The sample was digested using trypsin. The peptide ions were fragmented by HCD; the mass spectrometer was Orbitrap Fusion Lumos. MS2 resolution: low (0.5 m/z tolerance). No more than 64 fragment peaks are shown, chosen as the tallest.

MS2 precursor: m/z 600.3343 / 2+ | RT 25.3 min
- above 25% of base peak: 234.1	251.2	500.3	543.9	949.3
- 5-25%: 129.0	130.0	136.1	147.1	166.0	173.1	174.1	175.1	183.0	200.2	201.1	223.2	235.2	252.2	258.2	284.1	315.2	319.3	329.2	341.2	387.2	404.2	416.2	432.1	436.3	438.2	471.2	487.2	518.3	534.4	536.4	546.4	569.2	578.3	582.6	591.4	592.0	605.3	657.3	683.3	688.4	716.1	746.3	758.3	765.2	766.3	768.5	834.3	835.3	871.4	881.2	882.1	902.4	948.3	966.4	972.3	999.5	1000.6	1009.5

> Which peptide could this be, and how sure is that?
* AQELTLQTPAK (prob. 99%)

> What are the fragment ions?
129.0: y1-H2O
147.1: y1
183.0: b2-NH3
200.2: b2 or y2-H2O
315.2: y3
329.2: b3
416.2: y4
436.3: y8²⁺
543.9: y5
591.4: parent-H2O²⁺
657.3: y6
758.3: y7
766.3: b7-H2O
871.4: y8
1000.6: y9